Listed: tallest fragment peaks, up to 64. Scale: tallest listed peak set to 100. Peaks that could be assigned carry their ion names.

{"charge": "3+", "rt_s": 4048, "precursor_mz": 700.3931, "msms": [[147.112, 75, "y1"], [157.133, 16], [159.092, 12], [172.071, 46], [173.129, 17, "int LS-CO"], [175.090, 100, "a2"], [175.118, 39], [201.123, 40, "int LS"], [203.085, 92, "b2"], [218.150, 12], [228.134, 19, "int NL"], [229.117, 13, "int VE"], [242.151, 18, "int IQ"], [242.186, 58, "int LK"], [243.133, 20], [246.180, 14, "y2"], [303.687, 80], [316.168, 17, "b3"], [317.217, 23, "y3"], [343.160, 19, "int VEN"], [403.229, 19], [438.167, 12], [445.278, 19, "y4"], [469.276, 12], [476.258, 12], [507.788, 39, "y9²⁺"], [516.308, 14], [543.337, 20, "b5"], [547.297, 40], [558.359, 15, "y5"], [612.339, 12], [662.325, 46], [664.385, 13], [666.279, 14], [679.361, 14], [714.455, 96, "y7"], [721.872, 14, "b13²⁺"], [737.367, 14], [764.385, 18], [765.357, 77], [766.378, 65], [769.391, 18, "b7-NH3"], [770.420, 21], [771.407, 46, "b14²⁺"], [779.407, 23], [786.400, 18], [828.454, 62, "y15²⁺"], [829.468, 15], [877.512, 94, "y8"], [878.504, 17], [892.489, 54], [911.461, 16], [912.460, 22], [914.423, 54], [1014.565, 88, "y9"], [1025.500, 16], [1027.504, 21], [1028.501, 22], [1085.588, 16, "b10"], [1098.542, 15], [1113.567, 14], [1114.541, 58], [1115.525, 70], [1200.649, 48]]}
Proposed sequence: AMLKVENLSVHYGVIQAVK
Certainty: confident
Mods: none
Molecular formula: C95H159N25O26S
Calculated mass: 2098.1609 Da
Precursor mass error: -1.6 ppm
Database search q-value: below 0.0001
Taxon: Streptococcus mutans
Order taken from the database: A1-M2, E6-V10

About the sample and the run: Species sampled: Streptococcus mutans serotype C. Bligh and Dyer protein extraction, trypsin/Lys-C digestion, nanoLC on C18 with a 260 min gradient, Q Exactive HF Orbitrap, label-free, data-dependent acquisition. The sample: material: cytoplasmic membrane; medium: Terleckyj defined medium; genotype: wild type. Protease for the digest: trypsin. Instrument for these spectra: Q Exactive HF.